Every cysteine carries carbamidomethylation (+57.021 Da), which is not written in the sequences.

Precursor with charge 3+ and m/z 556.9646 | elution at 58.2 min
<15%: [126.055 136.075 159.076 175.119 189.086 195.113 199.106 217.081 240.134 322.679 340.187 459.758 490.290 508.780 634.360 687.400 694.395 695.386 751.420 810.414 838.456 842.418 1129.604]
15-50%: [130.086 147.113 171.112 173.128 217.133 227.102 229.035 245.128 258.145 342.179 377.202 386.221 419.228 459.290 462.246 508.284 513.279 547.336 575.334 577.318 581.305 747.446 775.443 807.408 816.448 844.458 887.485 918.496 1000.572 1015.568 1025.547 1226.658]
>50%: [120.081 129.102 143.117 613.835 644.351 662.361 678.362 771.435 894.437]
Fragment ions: 147.11 = y1 +K | 377.20 = y3 +TE | 490.29 = y4 +L | 577.32 = y5 +S | 678.36 = y6 +T | 807.41 = y7 +E | 894.44 = y8 +S | 462.25 = b4 | 575.33 = b5 +L | 662.36 = b6 +S | 775.44 = b7 +L | 129.10 = y1-H2O | 130.09 = y1-NH3 | 258.15 = y2-H2O | 644.35 = b6-H2O | 322.68 = b6-H2O++ | 844.46 = b8-H2O | 581.31 = b11-H2O++ | 547.34 = a5 | 747.45 = a7 | 419.23 = internal YAAL | 136.08 = imm Y
Best match: RYAALSLSETSLTEK
How sure: 0.99
Calculated mass: 1667.8730 Da; Precursor mass error: -0.6 ppm; Share of listed intensity explained: 40%; Source protein: Apical junction component 1 homolog (AJM1, C9J069); Location: 502-516; Observed mass: 1667.872 Da; Order taken from the database: R1-A4, T13-E14
Likely interfering peptide: GLSSVPEIAEVEPSKK [z=3] - 171.11 = b2 | 459.29 = y4 | 687.40 = y6 | 816.45 = y7 | 887.49 = y8 | 1000.57 = y9 | 1129.60 = y10 | 1226.66 = y11

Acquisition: Origin (species): Homo sapiens. Sample conditions: material: frontal cortex; clinical group: Alzheimer's disease. Protease used: trypsin. Peptides were fragmented with HCD and the spectra were recorded on Orbitrap Eclipse.